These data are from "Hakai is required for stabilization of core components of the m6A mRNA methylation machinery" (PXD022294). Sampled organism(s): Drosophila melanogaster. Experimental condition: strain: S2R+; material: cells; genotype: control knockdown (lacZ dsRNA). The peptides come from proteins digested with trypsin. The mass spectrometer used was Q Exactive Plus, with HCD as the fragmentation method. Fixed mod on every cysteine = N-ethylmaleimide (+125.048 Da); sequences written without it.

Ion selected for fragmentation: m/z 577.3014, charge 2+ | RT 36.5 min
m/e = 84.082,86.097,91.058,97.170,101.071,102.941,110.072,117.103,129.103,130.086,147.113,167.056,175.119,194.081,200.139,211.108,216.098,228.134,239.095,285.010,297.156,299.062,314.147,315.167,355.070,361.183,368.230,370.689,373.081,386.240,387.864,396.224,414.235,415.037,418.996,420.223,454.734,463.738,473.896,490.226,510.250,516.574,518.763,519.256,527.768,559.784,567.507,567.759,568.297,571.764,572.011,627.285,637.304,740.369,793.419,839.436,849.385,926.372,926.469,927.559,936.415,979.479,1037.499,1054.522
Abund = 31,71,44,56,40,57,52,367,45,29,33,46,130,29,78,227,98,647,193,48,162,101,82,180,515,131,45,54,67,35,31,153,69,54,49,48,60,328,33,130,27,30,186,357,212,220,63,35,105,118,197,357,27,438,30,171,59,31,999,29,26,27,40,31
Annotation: 926.47: y8 | 228.13: b2 | 740.37: y6 | 627.29: y5 | 519.26: y9-NH3^2 | 463.74: y8^2 | 211.11: b2-NH3 | 527.77: y9^2 | 518.76: y9-H2O^2 | 315.17: b3 | 839.44: y7 | 297.16: b3-H2O | 396.22: b4-H2O | 361.18: y3 | 490.23: y4 | 175.12: y1 | 568.30: precursor-H2O^2 | 216.10: QS internal | 314.15: y5^2 | 200.14: a2 | 86.10: immonium L/I | 414.24: b4 | 454.73: y8-H2O^2 | 370.69: y6^2 | 110.07: immonium H | 420.22: y7^2 | 1037.50: y9-NH3 | 101.07: immonium Q | 386.24: a4 | 1054.52: y9 | 793.42: b7 | 979.48: b9
Hits:
- VQSVIHEGER (confidence 99%)
Mods: none
Molecular formula: C48H80N16O17
Calculated monoisotopic mass: 1152.5887 Da
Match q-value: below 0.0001
Protein: Karst, isoform E (kst, A8JNJ6)
Protein positions: 2884-2893
Observed mass: 1152.588 Da
Residues the ladder does not order: G8-E9